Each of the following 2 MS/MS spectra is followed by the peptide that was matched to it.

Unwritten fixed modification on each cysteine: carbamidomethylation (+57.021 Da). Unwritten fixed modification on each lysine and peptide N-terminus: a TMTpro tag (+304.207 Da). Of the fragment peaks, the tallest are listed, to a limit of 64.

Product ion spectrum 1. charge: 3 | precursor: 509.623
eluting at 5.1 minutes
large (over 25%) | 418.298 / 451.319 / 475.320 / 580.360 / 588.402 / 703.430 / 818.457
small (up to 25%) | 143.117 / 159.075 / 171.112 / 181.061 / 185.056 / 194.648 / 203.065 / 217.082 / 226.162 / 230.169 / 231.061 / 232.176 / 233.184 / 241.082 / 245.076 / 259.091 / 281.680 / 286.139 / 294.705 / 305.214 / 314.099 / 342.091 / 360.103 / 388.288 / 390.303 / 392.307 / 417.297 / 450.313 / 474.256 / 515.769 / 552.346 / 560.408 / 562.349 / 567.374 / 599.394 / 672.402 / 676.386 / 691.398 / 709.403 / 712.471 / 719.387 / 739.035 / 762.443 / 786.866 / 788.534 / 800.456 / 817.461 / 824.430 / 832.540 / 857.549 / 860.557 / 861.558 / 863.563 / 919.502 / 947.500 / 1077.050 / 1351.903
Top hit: IGLDDEEK (secure)
Intensity explained: 76%
Peaks accounted for:
143.117  internal GL-CO
171.112  internal GL
203.065  internal DD-CO
217.082  internal DE-CO
226.162  y1++
231.061  internal DD
241.082  internal EE-H2O
245.076  internal DE
259.091  internal EE
281.680  y2-H2O++
286.139  internal GLD
305.214  cleaved tag
342.091  internal DDE-H2O
360.103  internal DDE
390.303  a1
418.298  b1
451.319  y1
475.320  b2
560.408  a3
562.349  y2-H2O
580.360  y2
588.402  b3
691.398  y3-H2O
703.430  b4
709.403  y3
818.457  b5
824.430  y4
919.502  a6
947.500  b6

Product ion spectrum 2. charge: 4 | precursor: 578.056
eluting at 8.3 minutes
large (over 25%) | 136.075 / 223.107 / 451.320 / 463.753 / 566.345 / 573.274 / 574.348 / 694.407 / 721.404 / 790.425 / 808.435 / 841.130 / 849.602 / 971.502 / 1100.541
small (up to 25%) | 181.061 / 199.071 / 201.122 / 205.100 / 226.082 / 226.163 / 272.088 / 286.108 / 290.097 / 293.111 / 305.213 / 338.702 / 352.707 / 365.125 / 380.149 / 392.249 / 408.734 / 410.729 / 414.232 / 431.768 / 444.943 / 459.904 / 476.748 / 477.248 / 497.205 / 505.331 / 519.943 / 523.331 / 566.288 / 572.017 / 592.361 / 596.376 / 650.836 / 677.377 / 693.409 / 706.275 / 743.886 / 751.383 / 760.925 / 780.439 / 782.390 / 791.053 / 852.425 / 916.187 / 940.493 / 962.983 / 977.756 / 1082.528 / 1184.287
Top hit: SLSESYELSSDLQDK (secure)
Intensity explained: 60%
Peaks accounted for:
136.075  Imm-Y
201.122  internal LS
226.163  y1++
272.088  internal SSD-H2O
290.097  internal SSD
293.111  internal YE
305.213  cleaved tag
338.702  y3-H2O++
392.249  b1
451.320  y1
505.331  b2
566.345  y2
574.348  b3-H2O
592.361  b3
677.377  y3-NH3
693.409  a4
694.407  y3
721.404  b4
751.383  y10++
780.439  a5
790.425  b5-H2O
808.435  b5
971.502  b6
1082.528  b7-H2O
1100.541  b7

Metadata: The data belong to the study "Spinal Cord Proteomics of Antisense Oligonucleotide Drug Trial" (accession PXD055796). Sample organism: Homo sapiens. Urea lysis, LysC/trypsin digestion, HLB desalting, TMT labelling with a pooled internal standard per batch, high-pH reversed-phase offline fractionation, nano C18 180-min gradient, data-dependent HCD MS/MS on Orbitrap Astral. The sample: run type: fraction series; material: spinal cord tissue; extract: high-pH reversed-phase peptide fraction; fraction: 57. Protease for the digest: trypsin. These are HCD spectra acquired on Orbitrap Astral.